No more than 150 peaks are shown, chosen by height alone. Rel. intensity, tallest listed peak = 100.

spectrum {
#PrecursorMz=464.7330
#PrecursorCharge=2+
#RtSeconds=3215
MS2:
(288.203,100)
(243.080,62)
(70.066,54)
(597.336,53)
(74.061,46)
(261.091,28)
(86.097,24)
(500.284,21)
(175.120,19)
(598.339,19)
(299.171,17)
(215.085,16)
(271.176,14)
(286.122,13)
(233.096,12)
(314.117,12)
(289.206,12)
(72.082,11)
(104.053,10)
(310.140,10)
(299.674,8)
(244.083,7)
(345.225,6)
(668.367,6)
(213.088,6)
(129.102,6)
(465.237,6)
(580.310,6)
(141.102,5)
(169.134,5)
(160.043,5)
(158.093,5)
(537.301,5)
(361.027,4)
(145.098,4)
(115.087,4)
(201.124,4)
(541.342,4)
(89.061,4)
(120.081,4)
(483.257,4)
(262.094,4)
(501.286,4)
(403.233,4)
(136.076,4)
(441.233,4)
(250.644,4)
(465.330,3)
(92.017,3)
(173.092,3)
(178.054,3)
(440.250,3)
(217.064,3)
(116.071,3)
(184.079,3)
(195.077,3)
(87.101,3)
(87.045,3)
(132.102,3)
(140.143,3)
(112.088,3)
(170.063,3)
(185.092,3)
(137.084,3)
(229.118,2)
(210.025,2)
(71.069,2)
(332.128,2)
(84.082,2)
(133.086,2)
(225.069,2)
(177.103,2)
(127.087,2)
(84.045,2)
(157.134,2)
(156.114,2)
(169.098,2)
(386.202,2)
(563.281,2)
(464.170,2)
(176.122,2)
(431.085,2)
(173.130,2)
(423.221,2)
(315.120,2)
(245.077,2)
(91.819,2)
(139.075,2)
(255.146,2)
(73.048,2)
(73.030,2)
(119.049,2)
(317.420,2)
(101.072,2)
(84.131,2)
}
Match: [Formyl]-MTAPPDLR (prob. 0.90)
PTMs: formylation on the N-terminus | Molecular formula: C39H65N11O13S | Calculated monoisotopic mass: 927.4484 Da | Mass error: +3.3 ppm | Share of listed intensity explained: 78% | Cleavages seen: 7 of 7 | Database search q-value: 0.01 | Source protein: ATP-dependent Clp protease ATP-binding subunit ClpC1 (clpC1, A0R574) | Residues: 415-422 | Protein's organism: Mycolicibacterium smegmatis | Residues whose order the peaks leave open: none
Fragment ions: y1 at 175.12, y2 at 288.20, y3 at 403.23, y4 at 500.28, y4++ at 250.64, y5 at 597.34, y5++ at 299.17, y6 at 668.37, b1 at 160.04, b2 at 261.09, b3 at 332.13, y1-NH3 at 158.09, y2-NH3 at 271.18, y3-NH3 at 386.20, y4-NH3 at 483.26, y5-NH3 at 580.31, b2-H2O at 243.08, b3-H2O at 314.12, a2 at 233.10, int(AP-CO) at 141.10, int(TA-CO) at 145.10, int(AP) at 169.10, int(TA) at 173.09, int(PD-CO) at 185.09, int(DL-CO) at 201.12, int(PD) at 213.09, int(DL) at 229.12, int(PPD) at 310.14, int(PPDL) at 423.22, imm(P) at 70.07, imm(T) at 74.06, imm(L/I) at 86.10, imm(M) at 104.05, imm(R-NH3) at 112.09, imm(P) 13C at 71.07, imm(L/I) 13C at 87.10, y1 13C at 176.12, b2-H2O 13C at 244.08, b2 13C at 262.09, y2 13C at 289.21, y5++ 13C at 299.67, b3-H2O 13C at 315.12, y4 13C at 501.29, y5 13C at 598.34

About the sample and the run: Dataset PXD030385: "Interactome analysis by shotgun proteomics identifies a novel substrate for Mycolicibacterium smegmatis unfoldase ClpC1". Sample species: Mycolicibacterium smegmatis MC2 155. Experimental condition: strain: MC2155; treatment: anti-FLAG co-immunoprecipitation. Cleavage enzyme: trypsin. MS/MS acquired on Q Exactive.